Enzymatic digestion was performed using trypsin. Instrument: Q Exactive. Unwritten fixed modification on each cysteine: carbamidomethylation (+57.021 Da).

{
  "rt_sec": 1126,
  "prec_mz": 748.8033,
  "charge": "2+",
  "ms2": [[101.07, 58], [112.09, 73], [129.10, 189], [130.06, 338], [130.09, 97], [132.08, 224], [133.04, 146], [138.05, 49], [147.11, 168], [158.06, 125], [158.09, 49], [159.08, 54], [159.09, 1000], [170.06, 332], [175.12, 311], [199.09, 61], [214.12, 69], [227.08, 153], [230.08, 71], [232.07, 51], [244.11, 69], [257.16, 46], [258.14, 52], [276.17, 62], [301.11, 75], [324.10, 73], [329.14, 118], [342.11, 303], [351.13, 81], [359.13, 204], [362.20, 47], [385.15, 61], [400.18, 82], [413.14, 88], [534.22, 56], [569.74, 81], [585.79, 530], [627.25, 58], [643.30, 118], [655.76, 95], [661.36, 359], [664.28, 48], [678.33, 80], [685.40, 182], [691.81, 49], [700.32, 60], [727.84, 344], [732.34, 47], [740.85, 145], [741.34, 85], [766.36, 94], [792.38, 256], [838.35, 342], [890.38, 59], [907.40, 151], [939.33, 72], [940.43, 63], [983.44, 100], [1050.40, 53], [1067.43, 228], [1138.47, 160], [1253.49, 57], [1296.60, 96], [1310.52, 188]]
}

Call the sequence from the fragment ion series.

Precursor m/z = 748.8033, charge = 2+, neutral mass = 1495.592 Da.

Reading from the C-terminal end, the y series starts at water plus a proton (19.018):
y1 147.11: +128.09 = K
y3 362.20: +215.09 = a gap (could be N + T, or Q + S, in either order)
y5 678.33: +316.13 = a gap (could be C(+57.02) + R, in either order)
y6 792.38: +114.05 = N
y7 907.40: +115.02 = D
y8 1067.43: +160.03 = C(+57.02)
y9 1138.47: +71.04 = A
y10 1253.49: +115.02 = D
y11 1310.52: +57.03 = G
Subtract the last y ion from the whole peptide (MH+): 186.08 = W

Stepping through the b ions from the N-terminus, beginning from a proton (1.007):
b2 244.11: +243.10 = a gap (could be D + K, or D + Q, or E + N, or G + W, in either order)
b3 359.13: +115.02 = D

The steps fix WGDACDN{316.13}{215.09}K, where a mass stands for residues that they leave open.

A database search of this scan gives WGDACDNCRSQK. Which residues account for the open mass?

316.13: C(cam)R, 316.132 by calculation
215.09: SQ, 215.091 by calculation
The peptide's calculated mass is 1495.593 Da.

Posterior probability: 99%
Identified fragments:
mz,ion
101.07,imm(Q)
112.09,imm(R-17)
129.10,y1-18
130.09,y1-17
133.04,imm(C(cam))
147.11,y1
159.09,imm(W)
244.11,b2
257.16,y2-18
258.14,y2-17
359.13,b3
362.20,y3
534.22,y8^2
569.74,y9^2
627.25,y10^2
655.76,y11^2
678.33,y5
792.38,y6
890.38,y7-17
907.40,y7
1050.40,y8-17
1067.43,y8
1138.47,y9
1253.49,y10
1310.52,y11